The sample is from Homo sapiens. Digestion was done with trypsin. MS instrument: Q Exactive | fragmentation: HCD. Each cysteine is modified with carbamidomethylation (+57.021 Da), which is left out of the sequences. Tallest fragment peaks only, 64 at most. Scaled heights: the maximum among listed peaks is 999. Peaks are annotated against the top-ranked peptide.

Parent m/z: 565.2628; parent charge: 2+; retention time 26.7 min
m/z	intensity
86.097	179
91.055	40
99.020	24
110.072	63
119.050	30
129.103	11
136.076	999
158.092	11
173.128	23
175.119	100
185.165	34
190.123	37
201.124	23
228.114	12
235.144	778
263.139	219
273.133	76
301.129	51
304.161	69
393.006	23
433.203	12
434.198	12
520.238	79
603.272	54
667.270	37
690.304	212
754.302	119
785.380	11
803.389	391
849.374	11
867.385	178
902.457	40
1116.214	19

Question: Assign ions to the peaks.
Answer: y1 at 175.119; y2 at 304.161; y3 at 433.203; y4 at 520.238; y5 at 667.270; y6 at 754.302; y7 at 867.385; y7++ at 434.198; b2 at 263.139; y1-NH3 at 158.092; y5-CH4SO at 603.272; y6-CH4SO at 690.304; y7-CH4SO at 803.389; y7-H2O at 849.374; y8-CH4SO at 902.457; a2 at 235.144; int(LS-CO) at 173.128; int(LS) at 201.124; Imm-L/I at 86.097; Imm-Y at 136.076

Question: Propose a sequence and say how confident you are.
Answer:
  YVLSM(+15.99)SEER	very high, 99%

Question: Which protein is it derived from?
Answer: Probable ATP-dependent RNA helicase DDX41 (DDX41, Q9UJV9), residues 151 to 159.

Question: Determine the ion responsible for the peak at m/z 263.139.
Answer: Assignment for m/z 263.139: b2, i.e. the first 2 residues (YV), charge 1+.

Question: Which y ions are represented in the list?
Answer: y1, y2, y3, y4, y5, y6 and y7.